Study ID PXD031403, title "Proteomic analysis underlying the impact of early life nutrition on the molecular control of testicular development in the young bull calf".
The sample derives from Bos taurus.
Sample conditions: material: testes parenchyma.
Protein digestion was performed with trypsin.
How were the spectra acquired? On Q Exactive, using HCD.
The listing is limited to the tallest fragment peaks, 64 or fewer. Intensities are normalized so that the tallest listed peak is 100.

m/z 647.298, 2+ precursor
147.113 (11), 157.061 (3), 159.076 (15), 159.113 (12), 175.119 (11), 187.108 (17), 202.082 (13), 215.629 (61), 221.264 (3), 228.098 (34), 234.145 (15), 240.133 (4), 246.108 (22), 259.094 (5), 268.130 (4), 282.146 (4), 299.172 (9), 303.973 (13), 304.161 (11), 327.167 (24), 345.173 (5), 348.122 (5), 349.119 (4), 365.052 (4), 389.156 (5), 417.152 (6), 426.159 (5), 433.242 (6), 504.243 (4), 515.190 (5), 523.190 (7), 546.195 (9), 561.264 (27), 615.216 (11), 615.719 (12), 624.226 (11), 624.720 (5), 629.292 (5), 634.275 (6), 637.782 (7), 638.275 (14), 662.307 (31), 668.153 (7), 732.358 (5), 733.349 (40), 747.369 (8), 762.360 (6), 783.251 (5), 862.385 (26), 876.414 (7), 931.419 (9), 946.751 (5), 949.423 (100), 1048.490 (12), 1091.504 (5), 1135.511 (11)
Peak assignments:
- y1, 175.119
- y2, 304.161
- y4, 504.243
- y5, 561.264
- y6, 662.307
- y8, 862.385
- y9, 949.423
- y10, 1048.490
- y11, 1135.511
- b2, 159.076
- b3, 246.108
- b4, 345.173
- b8, 733.349
- y9-H2O, 931.419
- b3-H2O, 228.098
- b4-H2O, 327.167
- int SV-CO, 159.113
- int SV, 187.108
- int EE, 259.094
Peptide call: SASVSEATGAEER
Confidence: 99%
Monoisotopic mass: 1292.5844 Da; Protein: E3 ubiquitin-protein ligase TRIP12 (TRIP12, E1B7Q7); Position in protein: 159-171; Measured neutral mass: 1292.581 Da